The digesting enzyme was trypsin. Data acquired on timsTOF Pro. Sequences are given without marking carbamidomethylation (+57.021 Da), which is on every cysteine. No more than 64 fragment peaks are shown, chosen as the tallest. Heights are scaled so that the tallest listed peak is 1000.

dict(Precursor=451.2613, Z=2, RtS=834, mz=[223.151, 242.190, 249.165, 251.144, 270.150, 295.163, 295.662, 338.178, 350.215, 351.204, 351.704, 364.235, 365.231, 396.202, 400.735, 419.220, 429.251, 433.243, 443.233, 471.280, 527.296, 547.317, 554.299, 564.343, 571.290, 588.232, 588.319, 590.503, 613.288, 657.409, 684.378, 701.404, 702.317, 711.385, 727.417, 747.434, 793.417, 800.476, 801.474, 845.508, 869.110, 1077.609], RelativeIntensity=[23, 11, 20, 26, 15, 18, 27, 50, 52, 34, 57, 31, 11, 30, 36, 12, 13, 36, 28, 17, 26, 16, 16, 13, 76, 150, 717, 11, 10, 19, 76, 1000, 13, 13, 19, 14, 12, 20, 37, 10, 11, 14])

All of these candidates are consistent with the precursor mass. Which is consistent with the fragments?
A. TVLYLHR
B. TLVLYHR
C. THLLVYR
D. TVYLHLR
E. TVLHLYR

Candidate E.

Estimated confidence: 0.98
Matched peaks: y2 338.178, internal VLH 350.215, y5²⁺ 351.204, y6²⁺ 400.735, b4-H2O 433.243, b5 564.343, y4-NH3 571.290, y4 588.319, y5-NH3 684.378, y5 701.404, b6 727.417, y6 800.476